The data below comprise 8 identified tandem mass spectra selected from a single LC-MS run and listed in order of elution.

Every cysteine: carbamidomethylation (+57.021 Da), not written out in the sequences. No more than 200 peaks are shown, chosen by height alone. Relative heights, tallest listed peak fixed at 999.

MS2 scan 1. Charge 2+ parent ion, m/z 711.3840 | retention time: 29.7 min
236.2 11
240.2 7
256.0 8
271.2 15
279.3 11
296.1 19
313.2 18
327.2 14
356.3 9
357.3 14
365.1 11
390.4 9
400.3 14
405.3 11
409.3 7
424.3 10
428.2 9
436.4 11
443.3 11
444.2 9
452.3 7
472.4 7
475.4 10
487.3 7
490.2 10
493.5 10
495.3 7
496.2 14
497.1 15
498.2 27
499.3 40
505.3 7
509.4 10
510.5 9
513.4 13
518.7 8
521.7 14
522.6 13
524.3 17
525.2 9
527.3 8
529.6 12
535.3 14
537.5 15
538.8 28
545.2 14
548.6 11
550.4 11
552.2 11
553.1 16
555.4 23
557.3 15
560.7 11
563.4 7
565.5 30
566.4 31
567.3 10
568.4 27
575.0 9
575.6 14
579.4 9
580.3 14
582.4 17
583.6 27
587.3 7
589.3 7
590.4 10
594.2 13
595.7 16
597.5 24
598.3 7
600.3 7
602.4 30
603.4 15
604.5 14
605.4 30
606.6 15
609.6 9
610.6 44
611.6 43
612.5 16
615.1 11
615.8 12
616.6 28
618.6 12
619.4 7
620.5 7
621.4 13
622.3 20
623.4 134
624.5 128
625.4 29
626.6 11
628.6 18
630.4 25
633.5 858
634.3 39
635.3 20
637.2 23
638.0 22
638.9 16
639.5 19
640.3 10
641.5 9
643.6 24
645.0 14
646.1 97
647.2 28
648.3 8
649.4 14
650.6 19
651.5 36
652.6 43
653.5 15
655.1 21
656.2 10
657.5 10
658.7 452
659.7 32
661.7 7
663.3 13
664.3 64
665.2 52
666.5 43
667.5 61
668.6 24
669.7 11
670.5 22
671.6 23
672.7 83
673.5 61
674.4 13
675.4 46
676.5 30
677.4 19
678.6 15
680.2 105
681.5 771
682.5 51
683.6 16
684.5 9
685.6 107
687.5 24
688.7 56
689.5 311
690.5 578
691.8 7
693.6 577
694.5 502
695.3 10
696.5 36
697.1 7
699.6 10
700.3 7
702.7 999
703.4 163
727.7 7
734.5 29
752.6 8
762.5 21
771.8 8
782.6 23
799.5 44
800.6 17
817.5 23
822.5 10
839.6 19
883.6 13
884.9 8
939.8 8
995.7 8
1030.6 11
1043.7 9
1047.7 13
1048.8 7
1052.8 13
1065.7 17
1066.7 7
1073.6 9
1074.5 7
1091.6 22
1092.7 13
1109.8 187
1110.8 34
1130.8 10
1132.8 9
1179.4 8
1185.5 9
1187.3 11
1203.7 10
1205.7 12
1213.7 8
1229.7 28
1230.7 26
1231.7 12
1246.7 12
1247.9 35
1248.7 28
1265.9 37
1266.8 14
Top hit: RRGGGVSETFTVR
Match confidence: 99%
Calculated monoisotopic mass: 1420.7535 Da | Bond coverage: 5 of 12 | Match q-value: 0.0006 | Protein: Large ribosomal subunit protein bL19 (rplS, A6QGE1)
Peak assignments: 565.5 (b6-H2O); 566.4 (b6-NH3); 567.3 (b6-NH3 iso1); 583.6 (b6); 605.4 (y5-H2O); 623.4 (y5); 633.5 (y12^2+); 652.6 (b7-H2O); 653.5 (b7-H2O iso1); 670.5 (b7); 702.7 (parent-H2O^2+); 734.5 (y6-H2O); 782.6 (b8-NH3); 799.5 (b8); 800.6 (b8 iso1); 1091.6 (y11-H2O); 1092.7 (y11-H2O iso1); 1109.8 (y11); 1110.8 (y11 iso1); 1229.7 (b12-H2O)

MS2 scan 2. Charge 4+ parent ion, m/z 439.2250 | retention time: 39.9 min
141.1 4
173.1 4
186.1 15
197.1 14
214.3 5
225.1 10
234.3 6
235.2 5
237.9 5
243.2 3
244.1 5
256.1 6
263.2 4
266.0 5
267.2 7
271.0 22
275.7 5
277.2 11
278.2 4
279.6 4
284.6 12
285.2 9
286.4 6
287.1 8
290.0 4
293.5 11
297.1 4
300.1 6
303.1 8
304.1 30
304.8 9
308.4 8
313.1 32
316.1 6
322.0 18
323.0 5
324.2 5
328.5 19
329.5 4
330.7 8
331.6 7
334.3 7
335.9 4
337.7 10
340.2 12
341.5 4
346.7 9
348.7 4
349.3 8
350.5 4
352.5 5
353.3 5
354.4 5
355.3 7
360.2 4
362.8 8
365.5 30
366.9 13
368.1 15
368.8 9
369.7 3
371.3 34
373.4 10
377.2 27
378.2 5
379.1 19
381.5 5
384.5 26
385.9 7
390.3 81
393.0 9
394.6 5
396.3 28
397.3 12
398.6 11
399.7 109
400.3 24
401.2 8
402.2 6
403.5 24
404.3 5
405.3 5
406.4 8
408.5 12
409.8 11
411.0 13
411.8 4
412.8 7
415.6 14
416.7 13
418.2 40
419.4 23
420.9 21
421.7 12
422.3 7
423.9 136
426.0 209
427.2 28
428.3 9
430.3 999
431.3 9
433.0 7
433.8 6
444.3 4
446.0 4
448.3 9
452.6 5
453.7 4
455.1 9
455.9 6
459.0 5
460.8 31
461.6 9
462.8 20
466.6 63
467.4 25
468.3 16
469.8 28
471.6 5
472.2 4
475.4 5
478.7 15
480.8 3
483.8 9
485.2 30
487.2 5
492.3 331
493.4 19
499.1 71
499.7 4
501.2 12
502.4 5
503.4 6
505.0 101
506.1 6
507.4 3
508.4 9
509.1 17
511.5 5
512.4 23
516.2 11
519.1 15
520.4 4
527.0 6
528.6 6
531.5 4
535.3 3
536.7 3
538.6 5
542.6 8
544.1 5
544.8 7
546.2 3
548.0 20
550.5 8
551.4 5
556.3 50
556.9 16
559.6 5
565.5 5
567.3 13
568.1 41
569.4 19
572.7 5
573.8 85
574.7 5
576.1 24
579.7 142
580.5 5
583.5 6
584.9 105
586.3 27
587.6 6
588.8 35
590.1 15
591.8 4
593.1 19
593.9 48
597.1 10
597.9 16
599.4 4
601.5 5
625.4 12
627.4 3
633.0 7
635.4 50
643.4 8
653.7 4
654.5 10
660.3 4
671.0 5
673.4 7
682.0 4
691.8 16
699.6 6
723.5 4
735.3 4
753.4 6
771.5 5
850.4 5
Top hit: QIDGATGQNAMNHIKR
Match confidence: 99%
Calculated monoisotopic mass: 1752.8689 Da | Bond coverage: 6 of 15 | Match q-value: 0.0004
Peak assignments: 390.3 (y10^3+); 396.3 (b4-H2O); 399.7 (y6^2+); 423.9 (y11^3+); 485.2 (b5); 492.3 (y8^2+); 505.0 (y14^3+); 556.3 (y9^2+); 584.9 (y10^2+); 586.3 (b6); 635.4 (y11^2+)

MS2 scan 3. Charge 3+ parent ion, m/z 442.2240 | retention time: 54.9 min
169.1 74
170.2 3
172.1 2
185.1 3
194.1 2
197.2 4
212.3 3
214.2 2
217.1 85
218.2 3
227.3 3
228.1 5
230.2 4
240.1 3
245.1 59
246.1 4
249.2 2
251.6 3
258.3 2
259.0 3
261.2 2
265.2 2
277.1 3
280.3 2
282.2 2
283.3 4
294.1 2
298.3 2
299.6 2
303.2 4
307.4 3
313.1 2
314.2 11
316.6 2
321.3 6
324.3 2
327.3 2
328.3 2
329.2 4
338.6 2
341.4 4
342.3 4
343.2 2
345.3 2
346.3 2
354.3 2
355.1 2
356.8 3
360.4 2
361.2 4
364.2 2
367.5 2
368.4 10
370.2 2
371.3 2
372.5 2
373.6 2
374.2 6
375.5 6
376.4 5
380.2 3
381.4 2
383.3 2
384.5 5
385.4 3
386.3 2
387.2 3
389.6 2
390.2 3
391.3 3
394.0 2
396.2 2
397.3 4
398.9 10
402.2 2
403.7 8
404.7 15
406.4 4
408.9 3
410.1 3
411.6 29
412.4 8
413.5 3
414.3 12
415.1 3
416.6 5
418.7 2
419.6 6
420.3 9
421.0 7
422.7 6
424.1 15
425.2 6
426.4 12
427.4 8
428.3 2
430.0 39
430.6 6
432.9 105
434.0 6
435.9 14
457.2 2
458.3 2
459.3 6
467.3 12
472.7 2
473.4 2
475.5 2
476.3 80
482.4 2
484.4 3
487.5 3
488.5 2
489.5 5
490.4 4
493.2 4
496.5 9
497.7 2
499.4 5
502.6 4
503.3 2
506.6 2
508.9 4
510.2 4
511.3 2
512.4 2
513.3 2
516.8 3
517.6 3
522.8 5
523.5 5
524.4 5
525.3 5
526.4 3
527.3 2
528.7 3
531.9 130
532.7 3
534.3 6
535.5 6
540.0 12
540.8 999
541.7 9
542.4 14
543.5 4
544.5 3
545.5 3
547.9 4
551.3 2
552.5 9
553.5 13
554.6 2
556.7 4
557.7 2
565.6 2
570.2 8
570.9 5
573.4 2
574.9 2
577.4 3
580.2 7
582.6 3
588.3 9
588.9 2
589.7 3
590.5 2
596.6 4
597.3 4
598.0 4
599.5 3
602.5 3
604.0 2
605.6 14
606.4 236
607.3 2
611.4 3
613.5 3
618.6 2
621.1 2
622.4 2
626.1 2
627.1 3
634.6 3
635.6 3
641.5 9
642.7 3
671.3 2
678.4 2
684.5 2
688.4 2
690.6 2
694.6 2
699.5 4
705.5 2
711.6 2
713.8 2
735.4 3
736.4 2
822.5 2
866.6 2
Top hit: LMEESFEGVKR
Match confidence: 90%
Calculated monoisotopic mass: 1323.6493 Da | Bond coverage: 4 of 10 | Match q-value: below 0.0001 | Protein: Type II NADH:quinone oxidoreductase (SAV0941, Q99VE0)
Peak assignments: 217.1 (a2); 245.1 (b2); 411.6 (y7^2+); 476.3 (y8^2+); 531.9 (y9-H2O^2+); 540.8 (y9^2+); 606.4 (y10^2+)

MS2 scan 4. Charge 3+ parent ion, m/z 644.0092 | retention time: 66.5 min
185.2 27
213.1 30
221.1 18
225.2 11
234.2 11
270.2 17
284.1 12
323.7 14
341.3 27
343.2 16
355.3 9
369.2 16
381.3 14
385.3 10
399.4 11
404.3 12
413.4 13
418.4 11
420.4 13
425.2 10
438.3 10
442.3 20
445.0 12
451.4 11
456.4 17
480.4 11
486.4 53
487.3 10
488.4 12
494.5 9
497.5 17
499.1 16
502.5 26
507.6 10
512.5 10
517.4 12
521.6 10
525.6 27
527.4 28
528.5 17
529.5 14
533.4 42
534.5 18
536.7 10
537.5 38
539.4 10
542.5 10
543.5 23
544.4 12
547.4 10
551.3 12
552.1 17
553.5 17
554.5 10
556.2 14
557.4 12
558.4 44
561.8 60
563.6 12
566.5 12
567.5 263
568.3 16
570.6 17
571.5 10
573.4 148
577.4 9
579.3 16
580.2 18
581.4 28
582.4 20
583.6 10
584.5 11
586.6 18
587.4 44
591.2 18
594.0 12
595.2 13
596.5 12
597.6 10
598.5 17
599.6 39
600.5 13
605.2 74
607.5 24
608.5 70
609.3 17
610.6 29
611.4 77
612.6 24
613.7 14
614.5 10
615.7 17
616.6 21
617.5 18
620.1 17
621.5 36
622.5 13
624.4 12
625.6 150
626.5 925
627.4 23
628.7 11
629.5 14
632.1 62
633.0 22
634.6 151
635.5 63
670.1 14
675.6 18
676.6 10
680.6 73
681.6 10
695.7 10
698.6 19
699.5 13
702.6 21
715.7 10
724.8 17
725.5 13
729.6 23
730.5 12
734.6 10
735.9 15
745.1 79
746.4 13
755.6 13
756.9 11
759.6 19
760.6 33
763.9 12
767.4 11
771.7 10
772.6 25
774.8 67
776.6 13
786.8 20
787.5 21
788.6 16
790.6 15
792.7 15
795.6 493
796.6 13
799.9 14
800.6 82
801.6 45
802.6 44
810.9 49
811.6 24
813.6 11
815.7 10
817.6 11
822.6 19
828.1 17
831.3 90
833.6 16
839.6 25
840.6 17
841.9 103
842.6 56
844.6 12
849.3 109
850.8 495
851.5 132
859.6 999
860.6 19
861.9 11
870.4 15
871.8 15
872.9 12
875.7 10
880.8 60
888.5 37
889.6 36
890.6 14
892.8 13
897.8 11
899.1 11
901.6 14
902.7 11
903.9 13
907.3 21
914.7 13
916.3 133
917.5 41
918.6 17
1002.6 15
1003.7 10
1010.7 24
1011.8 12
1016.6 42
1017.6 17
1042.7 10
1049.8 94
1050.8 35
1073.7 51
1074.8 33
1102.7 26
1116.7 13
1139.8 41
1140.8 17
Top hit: VLQTEEQVDKNIEGISK
Match confidence: 99%
Calculated monoisotopic mass: 1929.0055 Da | Bond coverage: 11 of 16 | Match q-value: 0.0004 | Protein: Tyrosine--tRNA ligase (tyrS, A6QHR2)
Peak assignments: 185.2 (a2); 213.1 (b2); 341.3 (b3); 442.3 (b4); 502.5 (y9^2+); 533.4 (y5); 534.5 (y5 iso1); 567.5 (y15-H2O^3+); 573.4 (y15^3+); 634.6 (b11-NH3^2+); 680.6 (y12^2+); 745.1 (y13^2+); 760.6 (y7); 795.6 (y14^2+); 849.3 (b15^2+); 850.8 (y15-H2O^2+ or y15-NH3^2+); 859.6 (y15^2+); 888.5 (y8); 916.3 (y16^2+); 1102.7 (y10)

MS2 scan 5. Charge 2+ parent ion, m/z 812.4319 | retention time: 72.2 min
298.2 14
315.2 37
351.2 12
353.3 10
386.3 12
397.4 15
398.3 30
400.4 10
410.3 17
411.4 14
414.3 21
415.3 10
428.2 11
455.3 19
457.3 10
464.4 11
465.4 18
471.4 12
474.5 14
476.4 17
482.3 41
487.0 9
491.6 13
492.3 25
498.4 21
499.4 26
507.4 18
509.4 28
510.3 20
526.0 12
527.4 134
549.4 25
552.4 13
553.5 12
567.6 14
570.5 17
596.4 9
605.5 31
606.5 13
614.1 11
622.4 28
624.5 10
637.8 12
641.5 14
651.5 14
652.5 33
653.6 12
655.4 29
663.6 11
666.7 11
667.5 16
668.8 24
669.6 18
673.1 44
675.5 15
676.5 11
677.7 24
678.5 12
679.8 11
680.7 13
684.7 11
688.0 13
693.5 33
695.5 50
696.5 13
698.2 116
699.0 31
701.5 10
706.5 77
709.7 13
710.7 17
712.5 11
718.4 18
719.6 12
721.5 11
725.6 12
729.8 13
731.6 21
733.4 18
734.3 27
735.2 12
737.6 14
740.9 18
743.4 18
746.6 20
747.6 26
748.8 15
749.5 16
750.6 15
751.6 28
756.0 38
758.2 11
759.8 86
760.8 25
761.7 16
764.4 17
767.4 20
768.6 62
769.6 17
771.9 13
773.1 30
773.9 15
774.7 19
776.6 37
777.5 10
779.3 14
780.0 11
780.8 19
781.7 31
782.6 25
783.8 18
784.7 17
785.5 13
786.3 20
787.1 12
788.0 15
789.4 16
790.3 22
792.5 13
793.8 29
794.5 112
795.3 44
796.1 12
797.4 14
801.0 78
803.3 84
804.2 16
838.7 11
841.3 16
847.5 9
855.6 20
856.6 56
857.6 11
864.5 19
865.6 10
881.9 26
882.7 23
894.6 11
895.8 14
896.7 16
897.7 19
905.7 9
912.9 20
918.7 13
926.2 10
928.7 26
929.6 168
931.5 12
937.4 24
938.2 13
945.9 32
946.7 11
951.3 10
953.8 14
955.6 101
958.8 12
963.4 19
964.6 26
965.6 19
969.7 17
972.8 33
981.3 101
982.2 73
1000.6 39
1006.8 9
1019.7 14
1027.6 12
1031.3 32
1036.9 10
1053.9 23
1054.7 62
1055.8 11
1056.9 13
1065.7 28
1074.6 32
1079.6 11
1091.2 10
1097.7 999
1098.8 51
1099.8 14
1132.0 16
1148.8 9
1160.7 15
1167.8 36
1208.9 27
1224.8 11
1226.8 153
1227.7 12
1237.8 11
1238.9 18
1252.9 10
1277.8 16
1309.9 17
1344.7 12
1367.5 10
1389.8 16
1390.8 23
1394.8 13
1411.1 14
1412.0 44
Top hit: IVGQEPAPNLEEISK
Match confidence: 99%
Calculated monoisotopic mass: 1622.8516 Da | Bond coverage: 8 of 14 | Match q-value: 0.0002 | Protein: Siderophore compound ABC transporter binding protein (sirA, A0A0H3K629)
Peak assignments: 398.3 (b4); 499.4 (a5); 509.4 (b5-H2O); 527.4 (b5); 549.4 (y10^2+); 605.5 (y5); 695.5 (b7); 696.5 (b7 iso1); 706.5 (y13^2+); 756.0 (y14^2+); 803.3 (parent-H2O^2+); 929.6 (y8); 1000.6 (y9); 1097.7 (y10); 1098.8 (y10 iso1); 1226.8 (y11); 1227.7 (y11 iso1); 1390.8 (b13); 1412.0 (y13)

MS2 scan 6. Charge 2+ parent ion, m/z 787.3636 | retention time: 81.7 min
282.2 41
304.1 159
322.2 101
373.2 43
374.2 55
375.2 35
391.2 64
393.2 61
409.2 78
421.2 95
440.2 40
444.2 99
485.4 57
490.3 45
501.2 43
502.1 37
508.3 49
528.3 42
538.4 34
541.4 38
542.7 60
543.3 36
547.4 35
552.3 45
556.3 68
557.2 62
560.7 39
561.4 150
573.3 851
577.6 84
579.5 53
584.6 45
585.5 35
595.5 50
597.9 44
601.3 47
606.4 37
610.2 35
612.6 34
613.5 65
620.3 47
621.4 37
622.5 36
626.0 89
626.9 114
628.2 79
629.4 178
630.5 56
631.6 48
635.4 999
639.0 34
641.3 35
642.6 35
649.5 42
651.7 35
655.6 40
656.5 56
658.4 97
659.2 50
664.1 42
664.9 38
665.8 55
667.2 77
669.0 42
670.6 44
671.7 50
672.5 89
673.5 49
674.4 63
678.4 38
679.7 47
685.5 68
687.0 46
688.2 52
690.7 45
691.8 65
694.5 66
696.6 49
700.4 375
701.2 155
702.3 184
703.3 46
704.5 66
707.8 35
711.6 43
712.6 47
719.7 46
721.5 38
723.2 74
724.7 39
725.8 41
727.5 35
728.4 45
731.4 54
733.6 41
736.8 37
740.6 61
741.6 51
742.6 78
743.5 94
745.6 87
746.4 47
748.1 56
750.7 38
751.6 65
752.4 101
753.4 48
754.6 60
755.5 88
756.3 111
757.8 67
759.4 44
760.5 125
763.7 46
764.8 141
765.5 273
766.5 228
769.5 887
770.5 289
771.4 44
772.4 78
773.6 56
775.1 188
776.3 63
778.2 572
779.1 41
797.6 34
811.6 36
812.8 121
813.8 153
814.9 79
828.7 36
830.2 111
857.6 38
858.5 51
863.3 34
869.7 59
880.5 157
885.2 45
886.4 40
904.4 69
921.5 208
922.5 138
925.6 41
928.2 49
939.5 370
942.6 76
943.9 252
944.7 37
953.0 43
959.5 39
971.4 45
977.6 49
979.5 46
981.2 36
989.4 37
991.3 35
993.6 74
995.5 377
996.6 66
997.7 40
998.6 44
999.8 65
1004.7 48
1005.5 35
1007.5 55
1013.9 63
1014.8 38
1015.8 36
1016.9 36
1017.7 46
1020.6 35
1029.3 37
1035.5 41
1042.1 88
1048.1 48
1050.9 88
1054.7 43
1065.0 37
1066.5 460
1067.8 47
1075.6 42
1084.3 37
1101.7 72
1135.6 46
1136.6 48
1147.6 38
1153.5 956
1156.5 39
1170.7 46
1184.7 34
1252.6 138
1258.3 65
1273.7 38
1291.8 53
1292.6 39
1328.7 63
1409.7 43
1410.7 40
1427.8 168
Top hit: SSFVSADNMPEYVK
Match confidence: 99%
Calculated monoisotopic mass: 1572.7130 Da | Bond coverage: 11 of 13 | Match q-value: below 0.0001 | Protein: Monofunctional glycosyltransferase (mgt, A6QI56)
Peak assignments: 304.1 (b3-H2O); 322.2 (b3); 409.2 (y3); 421.2 (b4); 490.3 (b5-H2O); 508.3 (b5); 538.4 (y4); 561.4 (b6-H2O); 577.6 (y10^2+); 626.9 (y11^2+); 635.4 (y5); 700.4 (y12^2+); 778.2 (parent-H2O^2+); 880.5 (y7); 921.5 (b9-H2O); 922.5 (b9-H2O iso1); 939.5 (b9); 995.5 (y8); 996.6 (y8 iso1); 1066.5 (y9); 1153.5 (y10); 1252.6 (y11); 1328.7 (b12); 1409.7 (b13-H2O); 1427.8 (b13)

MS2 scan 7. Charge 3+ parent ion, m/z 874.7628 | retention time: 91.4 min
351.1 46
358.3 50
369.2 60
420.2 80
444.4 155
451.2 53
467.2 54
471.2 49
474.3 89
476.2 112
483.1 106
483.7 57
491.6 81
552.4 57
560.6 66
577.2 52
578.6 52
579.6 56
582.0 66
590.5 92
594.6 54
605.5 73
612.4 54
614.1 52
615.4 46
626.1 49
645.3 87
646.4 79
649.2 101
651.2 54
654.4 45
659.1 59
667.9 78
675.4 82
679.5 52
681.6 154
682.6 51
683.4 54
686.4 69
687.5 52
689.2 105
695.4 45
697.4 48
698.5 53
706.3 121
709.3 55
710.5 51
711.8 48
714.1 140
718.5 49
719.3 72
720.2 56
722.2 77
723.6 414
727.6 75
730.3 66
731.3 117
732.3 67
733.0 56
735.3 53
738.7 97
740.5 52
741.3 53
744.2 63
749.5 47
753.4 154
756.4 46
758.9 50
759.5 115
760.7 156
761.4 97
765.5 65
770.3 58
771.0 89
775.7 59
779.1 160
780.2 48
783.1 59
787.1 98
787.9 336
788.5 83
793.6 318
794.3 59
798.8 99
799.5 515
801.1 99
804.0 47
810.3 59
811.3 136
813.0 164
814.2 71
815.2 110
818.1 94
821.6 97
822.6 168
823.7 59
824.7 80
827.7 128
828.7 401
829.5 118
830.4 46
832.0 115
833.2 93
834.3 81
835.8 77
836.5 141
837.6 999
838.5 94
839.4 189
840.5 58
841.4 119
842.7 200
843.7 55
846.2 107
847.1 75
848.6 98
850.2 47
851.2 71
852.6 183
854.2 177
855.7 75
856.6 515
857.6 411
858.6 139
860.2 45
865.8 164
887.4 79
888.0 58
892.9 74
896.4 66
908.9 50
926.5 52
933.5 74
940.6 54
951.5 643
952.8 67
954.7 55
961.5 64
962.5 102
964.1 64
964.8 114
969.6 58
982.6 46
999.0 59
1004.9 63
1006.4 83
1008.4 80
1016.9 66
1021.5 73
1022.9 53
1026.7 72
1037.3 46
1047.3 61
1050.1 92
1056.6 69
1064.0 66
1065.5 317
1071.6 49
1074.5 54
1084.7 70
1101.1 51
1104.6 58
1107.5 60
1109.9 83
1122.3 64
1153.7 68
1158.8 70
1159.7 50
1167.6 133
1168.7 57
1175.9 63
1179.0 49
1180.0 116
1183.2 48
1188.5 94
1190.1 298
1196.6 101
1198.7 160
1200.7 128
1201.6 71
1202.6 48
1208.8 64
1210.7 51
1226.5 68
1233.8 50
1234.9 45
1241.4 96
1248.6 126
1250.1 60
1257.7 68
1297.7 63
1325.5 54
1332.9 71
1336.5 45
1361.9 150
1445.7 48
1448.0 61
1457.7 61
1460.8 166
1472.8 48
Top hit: IIPSDKVSSVSIAEMNPTYDADNR
Match confidence: 99%
Calculated monoisotopic mass: 2621.2643 Da | Bond coverage: 11 of 23 | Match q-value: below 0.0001 | Protein: Formimidoylglutamase (hutG, A6QJH5)
Peak assignments: 590.5 (y5); 654.4 (b6); 714.1 (b14^2+); 753.4 (y6); 798.8 (y14^2+); 822.6 (b8-H2O); 823.7 (b8-H2O iso1); 827.7 (b16-H2O^2+); 836.5 (b16^2+ or y7-H2O); 848.6 (y15^2+); 951.5 (y8); 1026.7 (b10); 1065.5 (y9); 1167.6 (b22^2+); 1196.6 (y10); 1198.7 (y22^2+); 1297.7 (b13); 1325.5 (y11)

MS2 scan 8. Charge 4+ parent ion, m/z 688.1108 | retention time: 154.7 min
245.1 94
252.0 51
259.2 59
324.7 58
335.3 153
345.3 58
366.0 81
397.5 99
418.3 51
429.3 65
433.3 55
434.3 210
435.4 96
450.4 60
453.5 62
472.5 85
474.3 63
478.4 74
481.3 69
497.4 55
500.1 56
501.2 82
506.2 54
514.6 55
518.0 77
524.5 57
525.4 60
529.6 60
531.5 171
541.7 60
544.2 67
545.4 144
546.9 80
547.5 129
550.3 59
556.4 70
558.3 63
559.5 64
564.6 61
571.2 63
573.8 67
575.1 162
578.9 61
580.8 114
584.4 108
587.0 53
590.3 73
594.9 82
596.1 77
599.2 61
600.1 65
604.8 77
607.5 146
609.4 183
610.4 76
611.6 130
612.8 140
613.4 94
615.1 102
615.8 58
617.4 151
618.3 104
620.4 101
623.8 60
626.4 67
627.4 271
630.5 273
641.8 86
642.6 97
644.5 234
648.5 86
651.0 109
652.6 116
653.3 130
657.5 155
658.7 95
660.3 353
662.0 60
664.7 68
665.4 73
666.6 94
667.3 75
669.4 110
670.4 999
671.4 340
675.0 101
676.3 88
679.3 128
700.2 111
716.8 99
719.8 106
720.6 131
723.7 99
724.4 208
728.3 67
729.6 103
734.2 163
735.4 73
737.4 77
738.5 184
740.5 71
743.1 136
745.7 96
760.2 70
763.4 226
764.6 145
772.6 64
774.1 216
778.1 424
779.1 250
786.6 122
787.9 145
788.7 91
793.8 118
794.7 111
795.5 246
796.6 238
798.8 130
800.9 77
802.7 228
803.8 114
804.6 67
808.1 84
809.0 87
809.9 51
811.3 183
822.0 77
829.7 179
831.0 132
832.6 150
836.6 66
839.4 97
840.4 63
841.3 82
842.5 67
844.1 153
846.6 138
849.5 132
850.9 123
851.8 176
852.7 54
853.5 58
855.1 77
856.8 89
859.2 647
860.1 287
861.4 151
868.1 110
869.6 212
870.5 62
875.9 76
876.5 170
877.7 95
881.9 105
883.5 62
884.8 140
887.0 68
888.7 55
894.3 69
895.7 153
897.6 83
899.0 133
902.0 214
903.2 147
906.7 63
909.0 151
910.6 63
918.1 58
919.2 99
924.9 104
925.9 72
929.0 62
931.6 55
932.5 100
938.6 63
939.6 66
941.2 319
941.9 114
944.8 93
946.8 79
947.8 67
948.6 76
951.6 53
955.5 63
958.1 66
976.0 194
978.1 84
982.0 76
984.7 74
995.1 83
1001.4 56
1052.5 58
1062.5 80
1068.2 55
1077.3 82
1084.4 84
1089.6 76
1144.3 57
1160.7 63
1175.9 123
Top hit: ENIQAALEYGAVDTVIDAIDTIVTSK
Match confidence: 99%
Calculated monoisotopic mass: 2748.4069 Da | Bond coverage: 16 of 25 | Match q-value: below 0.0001 | Protein: Ribitol-5-phosphate cytidylyltransferase 1 (tarI1, Q99WW8)
Peak assignments: 335.3 (y3); 434.3 (y4); 547.5 (y5); 556.4 (b5); 627.4 (b6); 648.5 (y6); 738.5 (b14^2+); 740.5 (b7); 763.4 (y7); 764.6 (y7 iso1); 787.9 (b15^2+); 795.5 (y15^2+); 859.2 (y17^2+); 869.6 (b8); 870.5 (b8 iso1); 876.5 (y8); 877.7 (y8 iso1); 902.0 (b17^2+); 941.2 (y18^2+); 1062.5 (y10 or y20^2+); 1089.6 (b10); 1160.7 (b11)

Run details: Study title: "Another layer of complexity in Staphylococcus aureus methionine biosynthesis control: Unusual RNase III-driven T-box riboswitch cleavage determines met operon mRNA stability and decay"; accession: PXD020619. Biological source: Staphylococcus aureus subsp. aureus str. Newman. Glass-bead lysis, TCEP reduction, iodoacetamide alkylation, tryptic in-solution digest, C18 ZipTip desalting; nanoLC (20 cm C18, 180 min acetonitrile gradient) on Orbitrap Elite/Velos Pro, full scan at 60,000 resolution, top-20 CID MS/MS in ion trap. Enzyme used for proteolysis: trypsin. Which fragmentation method? CID. Expect fragment mass errors of up to 0.5 m/z.